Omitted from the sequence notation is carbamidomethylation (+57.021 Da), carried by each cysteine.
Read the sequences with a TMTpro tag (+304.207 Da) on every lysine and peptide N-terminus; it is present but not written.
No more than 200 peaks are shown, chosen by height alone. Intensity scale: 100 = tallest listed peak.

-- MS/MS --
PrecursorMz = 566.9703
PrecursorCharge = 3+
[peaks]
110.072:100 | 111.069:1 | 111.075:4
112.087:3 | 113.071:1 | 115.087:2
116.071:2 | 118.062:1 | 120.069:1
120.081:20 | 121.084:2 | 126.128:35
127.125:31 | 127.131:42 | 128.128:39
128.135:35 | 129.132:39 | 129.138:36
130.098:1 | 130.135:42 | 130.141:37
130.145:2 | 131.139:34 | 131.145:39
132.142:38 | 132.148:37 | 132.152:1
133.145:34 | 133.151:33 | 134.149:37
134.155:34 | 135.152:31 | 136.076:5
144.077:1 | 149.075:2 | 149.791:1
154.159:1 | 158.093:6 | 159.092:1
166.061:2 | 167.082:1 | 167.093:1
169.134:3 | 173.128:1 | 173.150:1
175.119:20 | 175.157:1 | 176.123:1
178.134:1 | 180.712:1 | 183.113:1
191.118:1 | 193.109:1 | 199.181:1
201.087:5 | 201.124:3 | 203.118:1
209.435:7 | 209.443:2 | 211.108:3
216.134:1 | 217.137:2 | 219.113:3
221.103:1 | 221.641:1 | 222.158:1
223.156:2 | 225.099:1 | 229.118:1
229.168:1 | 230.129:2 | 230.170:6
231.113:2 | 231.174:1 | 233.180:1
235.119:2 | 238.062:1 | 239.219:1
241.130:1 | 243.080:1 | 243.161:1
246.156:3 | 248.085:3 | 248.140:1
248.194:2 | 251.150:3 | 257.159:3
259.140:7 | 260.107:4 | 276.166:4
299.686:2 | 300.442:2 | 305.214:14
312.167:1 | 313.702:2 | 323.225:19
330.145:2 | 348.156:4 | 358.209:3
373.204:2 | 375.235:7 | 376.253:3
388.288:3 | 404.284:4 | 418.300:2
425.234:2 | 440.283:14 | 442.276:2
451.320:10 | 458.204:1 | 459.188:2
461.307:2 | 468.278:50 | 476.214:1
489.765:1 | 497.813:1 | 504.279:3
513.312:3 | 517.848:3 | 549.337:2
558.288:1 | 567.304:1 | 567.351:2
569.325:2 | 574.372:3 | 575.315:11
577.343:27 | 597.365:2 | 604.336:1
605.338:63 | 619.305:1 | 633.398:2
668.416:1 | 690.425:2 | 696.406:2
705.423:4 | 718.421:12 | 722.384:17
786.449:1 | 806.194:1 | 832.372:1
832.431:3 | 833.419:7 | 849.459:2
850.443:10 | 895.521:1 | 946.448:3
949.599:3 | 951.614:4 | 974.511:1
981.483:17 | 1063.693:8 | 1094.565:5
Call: YHLMQFAEVTR - 99%
PTMs: only the fixed ones | Chemical formula: C71[13C]7H120N18[15N]2O20S | Calculated mass: 1697.8884 Da | Precursor error: +0.4 ppm | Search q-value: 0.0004 | From protein: PCI domain-containing protein 2 (PCID2, Q5JVF3) | Protein positions: 274-284 | Measured neutral mass: 1697.889 Da
Explained peaks: 110.07 [Imm-H] | 111.08 [Imm-H isotope] | 112.09 [Imm-R-NH3] | 120.08 [Imm-F] | 121.08 [Imm-F isotope] | 126.13 [reporter ion] | 127.13 [reporter ion] | 127.13 [reporter ion] | 128.13 [reporter ion] | 128.14 [reporter ion] | 129.13 [reporter ion] | 129.14 [reporter ion] | 130.14 [reporter ion] | 130.14 [reporter ion] | 130.15 [reporter ion] | 131.14 [reporter ion] | 131.15 [reporter ion] | 132.14 [reporter ion] | 132.15 [reporter ion] | 132.15 [reporter ion] | 133.15 [reporter ion] | 133.15 [reporter ion] | 134.15 [reporter ion] | 134.16 [reporter ion] | 135.15 [reporter ion] | 136.08 [Imm-Y] | 158.09 [y1-NH3] | 173.13 [internal VT-CO] | 175.12 [y1] | 176.12 [y1 isotope] | 183.11 [internal VT-H2O] | 191.12 [internal FA-CO] | 201.09 [internal AE] | 201.12 [internal VT] | 211.11 [internal EV-H2O] | 219.11 [internal FA] | 223.16 [internal HL-CO] | 229.12 [internal EV] | 251.15 [internal HL] | 259.14 [y2-NH3] | 260.11 [internal MQ] | 276.17 [y2] | 305.21 [whole tag] | 330.15 [internal FAE-H2O] | 348.16 [internal FAE] | 358.21 [y3-NH3] | 375.24 [y3] | 425.23 [b4 2+] | 440.28 [a1] | 468.28 [b1] | 476.21 [internal QFAE] | 504.28 [y4] | 558.29 [y5-NH3] | 575.32 [y5] | 577.34 [a2] | 605.34 [b2] | 690.43 [a3] | 718.42 [b3] | 722.38 [y6] | 832.43 [y7-H2O] | 833.42 [y7-NH3] | 849.46 [b4] | 850.44 [y7] | 981.48 [y8] | 1094.57 [y9]

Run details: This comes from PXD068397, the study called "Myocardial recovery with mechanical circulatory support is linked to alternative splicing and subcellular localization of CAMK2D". Derived from Homo sapiens. The protein sample was treated with trypsin for digestion. The instrument in this experiment was Q Exactive HF-X. Note that fragments of known charge are reported as if singly charged.